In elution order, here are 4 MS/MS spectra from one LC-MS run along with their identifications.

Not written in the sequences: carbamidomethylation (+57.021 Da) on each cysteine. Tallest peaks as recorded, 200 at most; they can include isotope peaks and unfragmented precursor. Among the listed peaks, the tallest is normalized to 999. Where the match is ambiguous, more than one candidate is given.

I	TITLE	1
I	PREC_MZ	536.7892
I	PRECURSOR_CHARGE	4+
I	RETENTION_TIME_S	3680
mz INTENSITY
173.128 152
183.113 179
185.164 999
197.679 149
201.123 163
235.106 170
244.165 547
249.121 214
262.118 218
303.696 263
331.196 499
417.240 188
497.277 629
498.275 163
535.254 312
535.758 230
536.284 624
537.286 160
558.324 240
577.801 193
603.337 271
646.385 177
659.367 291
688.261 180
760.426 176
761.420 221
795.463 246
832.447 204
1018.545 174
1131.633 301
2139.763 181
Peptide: VIGDSSFGHIISVADTKGNVK
Reliability: 90%
Calculated mass: 2143.1273 Da; Precursor mass error: +0.2 ppm; Source protein: 33 kDa chaperonin (hslO, Q8CWZ3); Species: Streptococcus mutans
Peak annotations: 185.164 -> a2; 417.240 -> y4; 646.385 -> y6; 761.420 -> y7; 832.447 -> y8; 1018.545 -> y10; 1131.633 -> y11

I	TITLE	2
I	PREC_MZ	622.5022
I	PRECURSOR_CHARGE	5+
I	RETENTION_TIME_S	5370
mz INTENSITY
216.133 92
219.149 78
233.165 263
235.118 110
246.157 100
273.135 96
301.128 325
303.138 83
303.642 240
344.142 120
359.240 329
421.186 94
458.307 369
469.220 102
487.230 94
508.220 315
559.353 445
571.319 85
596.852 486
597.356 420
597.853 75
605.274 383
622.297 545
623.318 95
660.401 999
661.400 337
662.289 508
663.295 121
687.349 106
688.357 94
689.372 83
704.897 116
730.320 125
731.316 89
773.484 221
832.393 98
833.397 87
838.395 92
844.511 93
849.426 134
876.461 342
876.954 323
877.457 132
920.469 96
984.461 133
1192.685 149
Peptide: HYSVENFNLDIHDKEFIVFVGPSGCGK
Reliability: 90%
Calculated mass: 3107.4811 Da; Precursor mass error: -2.1 ppm; Source protein: Sn-glycerol-3-phosphate ABC transporter ATP-binding protein UgpC (ugpC, A0AAX1K3J9); Species: Streptococcus mutans
Peak annotations: 235.118 -> b4-H2O^2; 273.135 -> a2; 301.128 -> b2; 303.138 -> y6^2; 421.186 -> y4; 469.220 -> b4-H2O; 487.230 -> b4; 508.220 -> y5; 605.274 -> y6; 662.289 -> y7; 663.295 -> y7 13C; 730.320 -> b6

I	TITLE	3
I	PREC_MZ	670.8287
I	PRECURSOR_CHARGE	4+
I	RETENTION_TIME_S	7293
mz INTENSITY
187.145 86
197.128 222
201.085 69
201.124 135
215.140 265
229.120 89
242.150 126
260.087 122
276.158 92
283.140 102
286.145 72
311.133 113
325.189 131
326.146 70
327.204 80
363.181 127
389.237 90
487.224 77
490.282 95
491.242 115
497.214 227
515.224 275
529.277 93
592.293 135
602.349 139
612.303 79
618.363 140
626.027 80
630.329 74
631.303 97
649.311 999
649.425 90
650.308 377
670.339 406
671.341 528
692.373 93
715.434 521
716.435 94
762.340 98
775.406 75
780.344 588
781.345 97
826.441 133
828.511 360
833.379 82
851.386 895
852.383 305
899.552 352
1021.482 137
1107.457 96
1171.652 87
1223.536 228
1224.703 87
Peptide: EAGAWPVQFGTITVSDGIAMGTQGMR
Reliability: 90%
Calculated mass: 2679.2785 Da; Precursor mass error: +2.7 ppm; Source protein: Dihydroxy-acid dehydratase (ilvD, Q8DRT7); Species: Streptococcus mutans
Peak annotations: 187.145 -> internal-TI-CO; 197.128 -> internal-PV; 201.085 -> b2; 201.124 -> internal-TV; 215.140 -> internal-TI; 242.150 -> internal-GIA; 260.087 -> internal-SDG; 311.133 -> b4-H2O; 325.189 -> internal-PVQ; 363.181 -> y3; 491.242 -> y4; 497.214 -> b5-H2O; 515.224 -> b5; 529.277 -> internal-PVQFG; 592.293 -> y5; 631.303 -> y6-H2O; 649.311 -> y6; 650.308 -> y6 13C; 762.340 -> y7-H2O; 780.344 -> y7; 781.345 -> y7 13C; 833.379 -> y8-H2O; 851.386 -> y8; 852.383 -> y8 13C; 1021.482 -> y10; 1223.536 -> y12

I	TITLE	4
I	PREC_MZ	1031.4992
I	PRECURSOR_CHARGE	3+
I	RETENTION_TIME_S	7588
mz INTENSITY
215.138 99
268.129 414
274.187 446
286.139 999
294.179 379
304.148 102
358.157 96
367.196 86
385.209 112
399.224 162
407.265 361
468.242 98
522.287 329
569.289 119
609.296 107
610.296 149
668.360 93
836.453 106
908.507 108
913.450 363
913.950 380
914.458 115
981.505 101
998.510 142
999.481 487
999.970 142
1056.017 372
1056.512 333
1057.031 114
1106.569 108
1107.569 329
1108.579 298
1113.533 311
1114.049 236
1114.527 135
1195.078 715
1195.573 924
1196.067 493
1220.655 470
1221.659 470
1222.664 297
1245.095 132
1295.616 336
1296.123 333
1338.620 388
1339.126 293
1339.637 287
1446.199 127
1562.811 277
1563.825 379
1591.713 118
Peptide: TTTLSTVYDLGDSDNNRLQYALEDLFK
Reliability: 90%
Calculated mass: 3091.4986 Da; Precursor mass error: -7.4 ppm; Source protein: Glutamate synthase large subunit (gltB, A0AAX1K0V6); Species: Streptococcus mutans
Peak annotations: 215.138 -> internal-TL; 286.139 -> b3-H2O; 294.179 -> y2; 304.148 -> b3; 358.157 -> internal-LED; 399.224 -> b4-H2O; 407.265 -> y3; 522.287 -> y4; 913.450 -> y15^2; 913.950 -> y15^2 13C; 914.458 -> y15^2 13C2; 998.510 -> y8; 999.481 -> y17^2; 1056.017 -> y18^2; 1056.512 -> y18^2 13C; 1113.533 -> y19^2; 1195.078 -> y20^2; 1195.573 -> y20^2 13C; 1196.067 -> y20^2 13C2; 1221.659 -> y10-H2O; 1222.664 -> y10-H2O 13C; 1338.620 -> y23^2; 1339.126 -> y23^2 13C; 1339.637 -> y23^2 13C2

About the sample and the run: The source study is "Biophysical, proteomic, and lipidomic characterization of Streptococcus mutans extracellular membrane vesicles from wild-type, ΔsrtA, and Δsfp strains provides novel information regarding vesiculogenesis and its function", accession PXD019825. Species of origin: Streptococcus mutans serotype C. Experimental condition: material: cytoplasmic membrane; medium: Terleckyj defined medium; genotype: srtA deletion. The proteins were cleaved with trypsin. Instrument: Q Exactive HF.